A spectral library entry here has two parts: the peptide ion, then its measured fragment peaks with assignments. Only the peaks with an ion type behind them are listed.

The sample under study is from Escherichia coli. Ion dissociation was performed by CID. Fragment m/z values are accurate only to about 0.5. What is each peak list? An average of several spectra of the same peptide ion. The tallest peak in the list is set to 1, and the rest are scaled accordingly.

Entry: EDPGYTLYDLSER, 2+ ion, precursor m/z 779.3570
<pre>
657.5 <1.000> y11²⁺
996.4 <0.222> y8
895.5 <0.106> y7
619.3 <0.097> y5
648.4 <0.086> y11-H2O²⁺
997.4 <0.085> y8 M+1
504.2 <0.069> y4
562.2 <0.059> b5
391.2 <0.045> y3
544.1 <0.040> b5-H2O
896.5 <0.031> y7 M+1
381.0 <0.028> b4-H2O
620.4 <0.024> y5 M+1
663.2 <0.022> b6
1167.4 <0.021> b10
563.3 <0.016> b5 M+1
304.2 <0.014> y2
</pre>
Confidence: 99%

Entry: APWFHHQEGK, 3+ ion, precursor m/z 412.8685
<pre>
534.9 <1.000> y8²⁺
583.4 <0.343> y9²⁺
517.3 <0.278> b8²⁺
356.9 <0.219> y8³⁺
406.7 <0.200> precursor-H2O³⁺
441.8 <0.112> y7²⁺
299.7 <0.107> y5²⁺
368.2 <0.079> y6²⁺
204.1 <0.070> y2
169.1 <0.042> b2
545.9 <0.041> b9²⁺
598.3 <0.030> y5
</pre>
Confidence: 99%

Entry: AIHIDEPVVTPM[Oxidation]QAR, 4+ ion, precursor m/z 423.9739
<pre>
360.2 <1.000> y6²⁺
459.2 <0.904> y8²⁺
572.3 <0.695> y10²⁺
389.1 <0.413> b7²⁺
719.3 <0.300> y6
276.0 <0.224> b5²⁺
630.2 <0.189> y11²⁺
701.2 <0.138> y6-H2O
218.1 <0.126> b4²⁺
185.0 <0.109> b2
720.4 <0.076> y6 M+1
776.3 <0.072> b7
374.1 <0.037> y3
777.4 <0.021> b7 M+1
550.3 <0.020> b5
</pre>
Confidence: 95%

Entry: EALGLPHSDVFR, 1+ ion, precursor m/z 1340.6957
<pre>
1322.4 <1.000> precursor-H2O
1211.4 <0.136> y11
857.3 <0.041> y7
1212.5 <0.030> y11 M+1
1001.3 <0.026> b10-H2O
1027.4 <0.024> y9
1140.4 <0.023> y10
</pre>
Confidence: 99%